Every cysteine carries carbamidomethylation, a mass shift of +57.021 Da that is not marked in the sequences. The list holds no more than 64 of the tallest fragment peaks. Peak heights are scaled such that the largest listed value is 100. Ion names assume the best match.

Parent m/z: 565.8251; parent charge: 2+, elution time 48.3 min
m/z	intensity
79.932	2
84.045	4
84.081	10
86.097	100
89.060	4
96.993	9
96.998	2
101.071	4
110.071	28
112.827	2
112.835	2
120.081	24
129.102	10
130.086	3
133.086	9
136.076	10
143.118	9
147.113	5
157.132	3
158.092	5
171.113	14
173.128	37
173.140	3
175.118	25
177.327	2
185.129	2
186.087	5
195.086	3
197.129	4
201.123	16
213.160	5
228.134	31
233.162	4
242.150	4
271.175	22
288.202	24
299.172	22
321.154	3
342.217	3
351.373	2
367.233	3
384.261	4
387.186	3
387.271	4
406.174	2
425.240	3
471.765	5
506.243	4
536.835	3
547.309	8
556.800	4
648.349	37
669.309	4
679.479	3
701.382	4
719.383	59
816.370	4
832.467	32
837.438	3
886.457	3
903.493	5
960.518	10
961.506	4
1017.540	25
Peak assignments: 175.12 y1 +R | 387.27 y3 +LV | 648.35 y5 +TC | 719.38 y6 +A | 832.47 y7 +L | 960.52 y9 +GA | 1017.54 y10 +G | 171.11 b2 +LG | 228.13 b3 +G | 299.17 b4 +A | 158.09 y1-NH3 | 701.38 y6-H2O | 471.77 y9-H2O(2+) | 143.12 a2 | 271.18 a4 | 157.13 internal AL-CO | 185.13 internal AL | 186.09 internal GGA | 213.16 internal LV | 242.15 internal GAL | 86.10 Imm-L/I
Ranking:
- LGGALATCLVR | 98%
Modifications: only the fixed ones
Monoisotopic mass: 1129.6278 Da
Mass error: +7.0 ppm
Matched intensity: 60%
Bond coverage: 8 of 10
Measured neutral mass: 1129.636 Da
Stretches of unproven order: T7-C8, L9-V10

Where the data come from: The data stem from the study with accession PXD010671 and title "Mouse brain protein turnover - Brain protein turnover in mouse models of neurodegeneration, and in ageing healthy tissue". Taxon: Mus musculus. Recorded for this sample: medium: heavy lysine (13C6-lysine) diet. The protein sample was treated with trypsin for digestion. Fragmentation was carried out by HCD, with Q Exactive as the instrument.